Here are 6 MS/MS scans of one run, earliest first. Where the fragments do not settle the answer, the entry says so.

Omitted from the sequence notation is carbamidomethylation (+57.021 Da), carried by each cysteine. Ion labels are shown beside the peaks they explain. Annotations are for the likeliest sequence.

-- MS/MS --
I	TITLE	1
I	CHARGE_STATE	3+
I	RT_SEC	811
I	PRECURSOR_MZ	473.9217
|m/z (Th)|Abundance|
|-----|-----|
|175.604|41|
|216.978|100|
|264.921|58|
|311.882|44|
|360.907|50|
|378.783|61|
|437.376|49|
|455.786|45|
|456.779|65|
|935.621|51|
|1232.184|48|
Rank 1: none found
Observed mass: 1418.743 Da

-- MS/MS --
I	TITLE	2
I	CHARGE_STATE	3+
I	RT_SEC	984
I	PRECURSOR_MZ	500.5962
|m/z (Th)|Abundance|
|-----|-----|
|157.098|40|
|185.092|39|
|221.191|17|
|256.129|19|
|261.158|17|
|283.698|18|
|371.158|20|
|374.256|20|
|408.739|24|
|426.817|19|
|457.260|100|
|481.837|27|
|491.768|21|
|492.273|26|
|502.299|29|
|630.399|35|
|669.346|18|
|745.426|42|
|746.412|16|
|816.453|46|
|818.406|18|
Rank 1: no confident match
Observed mass: 1498.767 Da

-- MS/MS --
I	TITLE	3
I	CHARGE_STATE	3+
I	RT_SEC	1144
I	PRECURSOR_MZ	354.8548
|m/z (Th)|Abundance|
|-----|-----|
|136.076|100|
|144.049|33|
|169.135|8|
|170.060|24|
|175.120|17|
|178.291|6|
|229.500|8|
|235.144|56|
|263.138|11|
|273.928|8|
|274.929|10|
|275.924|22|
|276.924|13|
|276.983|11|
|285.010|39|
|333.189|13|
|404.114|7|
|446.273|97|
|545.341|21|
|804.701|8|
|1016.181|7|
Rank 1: none found
Observed mass: 1061.543 Da

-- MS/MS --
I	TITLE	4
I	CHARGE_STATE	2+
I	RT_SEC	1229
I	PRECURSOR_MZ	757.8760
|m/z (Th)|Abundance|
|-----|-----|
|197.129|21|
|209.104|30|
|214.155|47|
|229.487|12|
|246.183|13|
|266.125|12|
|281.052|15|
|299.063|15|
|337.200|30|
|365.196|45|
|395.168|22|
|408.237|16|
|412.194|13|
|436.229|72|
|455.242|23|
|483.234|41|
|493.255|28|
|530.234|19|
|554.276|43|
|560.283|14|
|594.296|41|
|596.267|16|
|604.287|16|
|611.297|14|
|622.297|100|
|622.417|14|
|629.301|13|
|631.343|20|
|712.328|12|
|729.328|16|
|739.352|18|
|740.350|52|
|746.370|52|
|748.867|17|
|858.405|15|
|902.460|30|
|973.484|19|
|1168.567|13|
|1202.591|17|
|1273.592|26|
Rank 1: none found
Observed mass: 1513.737 Da

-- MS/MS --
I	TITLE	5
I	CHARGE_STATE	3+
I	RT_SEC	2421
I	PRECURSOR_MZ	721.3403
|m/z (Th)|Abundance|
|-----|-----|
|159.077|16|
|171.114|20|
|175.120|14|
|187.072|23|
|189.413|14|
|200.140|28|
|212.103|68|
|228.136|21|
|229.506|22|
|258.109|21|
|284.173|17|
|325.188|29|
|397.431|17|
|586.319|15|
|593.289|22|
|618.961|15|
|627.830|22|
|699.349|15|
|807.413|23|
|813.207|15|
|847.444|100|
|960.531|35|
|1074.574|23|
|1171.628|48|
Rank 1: none found
Observed mass: 2160.999 Da

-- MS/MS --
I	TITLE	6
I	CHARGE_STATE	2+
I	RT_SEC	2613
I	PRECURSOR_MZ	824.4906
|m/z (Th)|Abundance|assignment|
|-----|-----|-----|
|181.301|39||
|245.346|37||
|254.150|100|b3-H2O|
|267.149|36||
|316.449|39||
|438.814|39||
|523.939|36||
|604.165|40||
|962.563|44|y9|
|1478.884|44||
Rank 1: LSAITSLVFANVIATK - 0.60
Observed mass: 1646.967 Da

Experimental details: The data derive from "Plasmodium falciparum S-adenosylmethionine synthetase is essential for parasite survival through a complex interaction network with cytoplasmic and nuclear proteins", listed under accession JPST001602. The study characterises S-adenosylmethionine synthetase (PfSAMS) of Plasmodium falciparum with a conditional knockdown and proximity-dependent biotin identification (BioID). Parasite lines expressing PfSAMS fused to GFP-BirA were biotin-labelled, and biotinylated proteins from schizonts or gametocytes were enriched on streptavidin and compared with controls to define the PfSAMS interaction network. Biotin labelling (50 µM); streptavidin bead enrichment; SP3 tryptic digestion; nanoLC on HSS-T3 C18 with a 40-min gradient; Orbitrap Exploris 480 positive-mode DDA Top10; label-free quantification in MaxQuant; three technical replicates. Recorded for this sample: organism: Plasmodium falciparum; strain: NF54; extract: streptavidin pull-down of biotinylated proteins; method: nanoLC-MS/MS Orbitrap Exploris 480 DDA positive mode. enzyme=trypsin. Fragmentation method: HCD.